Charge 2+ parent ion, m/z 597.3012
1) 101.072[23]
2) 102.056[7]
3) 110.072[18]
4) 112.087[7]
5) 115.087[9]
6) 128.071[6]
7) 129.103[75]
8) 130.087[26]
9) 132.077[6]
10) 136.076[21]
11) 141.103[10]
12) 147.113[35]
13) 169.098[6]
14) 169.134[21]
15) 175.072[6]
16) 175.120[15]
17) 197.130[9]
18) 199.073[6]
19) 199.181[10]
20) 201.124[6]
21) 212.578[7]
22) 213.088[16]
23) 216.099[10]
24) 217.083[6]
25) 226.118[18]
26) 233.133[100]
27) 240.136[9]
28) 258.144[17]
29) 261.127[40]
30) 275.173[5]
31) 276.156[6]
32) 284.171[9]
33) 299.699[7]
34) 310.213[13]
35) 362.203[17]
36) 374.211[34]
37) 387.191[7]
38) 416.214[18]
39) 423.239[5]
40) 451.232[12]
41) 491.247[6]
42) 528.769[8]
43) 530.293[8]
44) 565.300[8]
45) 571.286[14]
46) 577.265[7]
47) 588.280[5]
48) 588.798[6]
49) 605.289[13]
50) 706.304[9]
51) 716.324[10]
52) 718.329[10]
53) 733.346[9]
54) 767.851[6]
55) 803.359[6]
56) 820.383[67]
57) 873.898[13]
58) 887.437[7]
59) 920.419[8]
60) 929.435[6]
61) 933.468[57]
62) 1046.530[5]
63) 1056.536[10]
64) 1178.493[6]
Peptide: M[+15.9949]LLSQNESQK
Confidence: 0.99
Other possibilities: none found
Chemical formula: C48H84N14O19S
Calculated monoisotopic mass: 1192.5758 Da
Precursor mass error: +10.1 ppm
Matched intensity: 63%
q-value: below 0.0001
Taxon: Homo sapiens
Measured neutral mass: 1192.588 Da
Ion assignments: 233.133 a(2); 129.103 y(1)-H2O; 820.383 y(7); 933.468 y(8); 261.127 b(2); 147.113 y(1); 374.211 b(3); 130.087 y(1)-NH3; 101.072 imm Q; 258.144 y(2)-NH3; 362.203 y(3); 571.286 b(5)-H2O; 605.289 y(5); 310.213 b(3)-CH4SO; 716.324 y(6)-NH3; 216.099 int(SQ); 197.130 b(2)-CH4SO; 733.346 y(6); 565.300 parent-CH4SO++; 102.056 imm E; 803.359 y(7)-NH3; 199.073 int(ES-H2O); 491.247 y(4); 201.124 int(LS); 217.083 int(ES); 275.173 y(2)

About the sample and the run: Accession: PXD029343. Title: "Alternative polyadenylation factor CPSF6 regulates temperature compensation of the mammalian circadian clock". Sample organism: Homo sapiens. Conditions of this sample: strain: U-2 OS; material: cells. The digesting enzyme was trypsin. Mass spectrometer: Q Exactive HF. Fragmentation method: HCD.